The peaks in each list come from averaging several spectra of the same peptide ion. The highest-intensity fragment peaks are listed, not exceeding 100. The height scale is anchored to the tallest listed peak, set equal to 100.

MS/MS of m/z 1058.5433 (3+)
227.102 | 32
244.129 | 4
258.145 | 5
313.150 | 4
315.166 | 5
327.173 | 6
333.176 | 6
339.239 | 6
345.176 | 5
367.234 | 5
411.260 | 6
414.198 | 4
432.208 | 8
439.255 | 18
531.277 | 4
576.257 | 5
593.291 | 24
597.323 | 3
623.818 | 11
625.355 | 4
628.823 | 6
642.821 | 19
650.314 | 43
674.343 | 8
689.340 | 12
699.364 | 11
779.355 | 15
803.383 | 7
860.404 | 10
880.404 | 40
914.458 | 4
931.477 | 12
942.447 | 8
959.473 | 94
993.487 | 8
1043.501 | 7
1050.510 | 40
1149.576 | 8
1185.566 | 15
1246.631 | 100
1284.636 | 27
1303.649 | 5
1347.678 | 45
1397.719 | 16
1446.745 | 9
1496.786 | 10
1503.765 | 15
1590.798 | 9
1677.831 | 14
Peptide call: FYQHLNGVPEVIVSSGVTPVGITEGPYEGK (near certain)
Chemical formula: C145H221N35O45; Calculated mass: 3172.6081 Da; Intensity explained: 92%; Cleavages seen: 22 of 29
Peak assignments:
mz,ion
333.18,y3
593.29,y5
650.31,y6
779.36,y7
880.40,y8
993.49,y9
1050.51,y10
1149.58,y11
1246.63,y12
623.82,y12^2+
1347.68,y13
674.34,y13^2+
1446.75,y14
1503.77,y15
1590.80,y16
1677.83,y17
576.26,b4
689.34,b5
345.18,b5^2+
803.38,b6
860.40,b7
959.47,b8
1185.57,b10
1284.64,b11
642.82,b11^2+
1397.72,b12
699.36,b12^2+
1496.79,b13
315.17,y3-H2O
942.45,b8-NH3
931.48,a8
227.10,int. PE
244.13,int. SGV
258.15,int. GVT
367.23,int. PVGI
439.26,int. PEVI
597.32,int. PVGITE
625.36,int. PEVIVS

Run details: The sample comes from Escherichia coli. For these spectra the fragmentation method was HCD.